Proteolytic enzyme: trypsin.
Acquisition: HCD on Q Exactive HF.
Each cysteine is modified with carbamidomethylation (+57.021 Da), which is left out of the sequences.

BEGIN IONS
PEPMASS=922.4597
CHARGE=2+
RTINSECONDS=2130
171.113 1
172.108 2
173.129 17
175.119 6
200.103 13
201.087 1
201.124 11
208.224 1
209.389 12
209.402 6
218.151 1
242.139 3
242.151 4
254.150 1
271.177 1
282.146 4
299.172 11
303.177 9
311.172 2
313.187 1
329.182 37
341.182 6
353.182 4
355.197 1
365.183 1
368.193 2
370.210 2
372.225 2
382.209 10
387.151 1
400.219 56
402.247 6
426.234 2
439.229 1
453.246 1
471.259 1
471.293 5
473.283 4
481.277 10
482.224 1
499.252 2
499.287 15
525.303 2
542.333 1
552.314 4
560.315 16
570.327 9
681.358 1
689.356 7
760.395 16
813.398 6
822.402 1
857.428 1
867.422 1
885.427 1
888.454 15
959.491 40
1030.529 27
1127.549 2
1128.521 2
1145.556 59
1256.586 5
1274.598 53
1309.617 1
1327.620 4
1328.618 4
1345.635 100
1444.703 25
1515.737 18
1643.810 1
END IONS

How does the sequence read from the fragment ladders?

Taking the precursor at m/z 922.4597 with its charge of 2+, we get a neutral mass of 1842.905 Da.

y ladder as read from the C-terminus, with water plus a proton (19.018) as the base:
y1 175.119: +156.101 = R
y2 303.177: +128.058 = Q
y3 402.247: +99.070 = V
y4 473.283: +71.036 = A
y5 560.315: +87.032 = S
y6 689.356: +129.041 = E
y7 760.395: +71.039 = A
y8 888.454: +128.059 = Q
y9 959.491: +71.037 = A
y10 1030.529: +71.038 = A
y11 1145.556: +115.027 = maybe D
y12 1274.598: +129.042 = E
y13 1345.635: +71.037 = A
y14 1444.703: +99.068 = V
y15 1515.737: +71.034 = A
y16 1643.810: +128.073 = Q
MH+ minus the last y ion: 200.10 = perhaps L/I + S, or T + V (order unknown)

Reading from the N-terminal end, the b series starts at a proton (1.007):
b2 201.124: +200.117 = perhaps L/I + S, or T + V (order unknown)
b3 329.182: +128.058 = Q
b4 400.219: +71.037 = A
b5 499.287: +99.068 = V
b6 570.327: +71.040 = A
b? 885.427: +315.100 = a stretch of undetermined residues

These steps get as far as [gap 200.117]QAVAE[gap 115.027]AAQAESAVQR, leaving the gaps open.

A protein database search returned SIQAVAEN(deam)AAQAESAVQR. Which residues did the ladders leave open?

SI accounts for the 200.117 gap (calc. 200.116).
N(deam) accounts for the 115.027 gap (calc. 115.027).
The whole peptide comes to 1842.907 Da, against 1842.905 measured.

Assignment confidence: 0.99
Assignments: int(AV) (171.113), int(QA-CO) (172.108), a2 (173.129), y1 (175.119), int(QA) (200.103), int(AE) (201.087), b2 (201.124), int(IQ) (242.151), int(QAV) (299.172), y2 (303.177), b3-H2O (311.172), int(IQA) (313.187), b3 (329.182), int(QAVA) (370.210), a4 (372.225), b4-H2O (382.209), int(AEN(deam)A) (387.151), b4 (400.219), y3 (402.247), a5 (471.293), y4 (473.283), b5-H2O (481.277), b5 (499.287), a6 (542.333), b6-H2O (552.314), y5 (560.315), b6 (570.327), b7-H2O (681.358), y6 (689.356), y7 (760.395), y16-H2O^2 (813.398), y16^2 (822.402), b9-H2O (867.422), b9 (885.427), y8 (888.454), y9 (959.491), y10 (1030.529), y11-H2O (1127.549), y11-NH3 (1128.521), y11 (1145.556), y12-H2O (1256.586), y12 (1274.598), y13-H2O (1327.620), y13-NH3 (1328.618), y13 (1345.635), y14 (1444.703), y15 (1515.737), y16 (1643.810)